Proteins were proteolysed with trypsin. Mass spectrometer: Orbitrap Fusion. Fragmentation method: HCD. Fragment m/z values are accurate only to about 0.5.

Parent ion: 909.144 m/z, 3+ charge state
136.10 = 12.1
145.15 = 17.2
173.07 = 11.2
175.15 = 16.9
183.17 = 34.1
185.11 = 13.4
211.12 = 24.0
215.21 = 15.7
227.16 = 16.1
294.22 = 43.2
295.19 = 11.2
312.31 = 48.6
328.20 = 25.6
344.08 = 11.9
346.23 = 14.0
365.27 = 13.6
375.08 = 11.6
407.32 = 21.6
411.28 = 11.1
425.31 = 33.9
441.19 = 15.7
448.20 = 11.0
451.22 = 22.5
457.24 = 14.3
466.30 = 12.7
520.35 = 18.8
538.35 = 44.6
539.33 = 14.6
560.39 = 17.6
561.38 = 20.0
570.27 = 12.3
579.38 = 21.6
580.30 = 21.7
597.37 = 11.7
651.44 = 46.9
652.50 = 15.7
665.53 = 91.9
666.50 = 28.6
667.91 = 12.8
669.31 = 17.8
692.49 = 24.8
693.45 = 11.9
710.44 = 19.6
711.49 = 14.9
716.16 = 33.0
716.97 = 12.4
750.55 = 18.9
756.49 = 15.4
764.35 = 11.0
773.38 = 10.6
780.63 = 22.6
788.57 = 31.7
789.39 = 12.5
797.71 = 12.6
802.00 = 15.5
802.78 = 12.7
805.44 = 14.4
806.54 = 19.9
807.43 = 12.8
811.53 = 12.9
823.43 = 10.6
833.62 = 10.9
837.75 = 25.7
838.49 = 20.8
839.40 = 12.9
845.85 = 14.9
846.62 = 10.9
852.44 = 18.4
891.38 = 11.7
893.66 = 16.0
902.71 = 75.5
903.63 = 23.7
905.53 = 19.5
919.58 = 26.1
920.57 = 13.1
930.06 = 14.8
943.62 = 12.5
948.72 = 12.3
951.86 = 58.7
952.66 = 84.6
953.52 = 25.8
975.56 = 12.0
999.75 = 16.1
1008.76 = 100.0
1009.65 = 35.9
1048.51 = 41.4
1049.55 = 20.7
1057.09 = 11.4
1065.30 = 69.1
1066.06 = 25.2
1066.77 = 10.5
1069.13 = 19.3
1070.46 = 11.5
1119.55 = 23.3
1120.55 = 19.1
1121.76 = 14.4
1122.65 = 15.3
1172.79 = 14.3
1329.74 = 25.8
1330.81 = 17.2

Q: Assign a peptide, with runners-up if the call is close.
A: TAPLTLLIVEDETPLAEMHAEYIR
Certainty: 0.99
Other possibilities: n/a

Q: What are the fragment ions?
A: 136.10 imm. Y, 173.07 b2, 175.15 y1, 365.27 b4-H2O, 451.22 y3, 466.30 b5-H2O, 579.38 b6-H2O, 580.30 y4, 597.37 b6, 651.44 y5, 652.50 y5 13C, 665.53 y11++, 692.49 b7-H2O, 693.45 b7-H2O 13C, 710.44 b7, 716.16 y12++, 780.63 y13++, 788.57 y6, 789.39 y6 13C, 902.71 y15++, 919.58 y7, 920.57 y7 13C, 951.86 y16++, 1008.76 y17++, 1048.51 y8, 1049.55 y8 13C, 1065.30 y18++, 1119.55 y9, 1120.55 y9 13C, 1329.74 y11, 1330.81 y11 13C

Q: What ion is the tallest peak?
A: The annotation at m/z 1008.76 is y17++, which stands for the last 17 residues (IVEDETPLAEMHAEYIR), charge 2+.

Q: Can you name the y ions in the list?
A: y1, y3, y4, y5, y6, y7, y8, y9, y11, y12, y13, y15, y16, y17 and y18.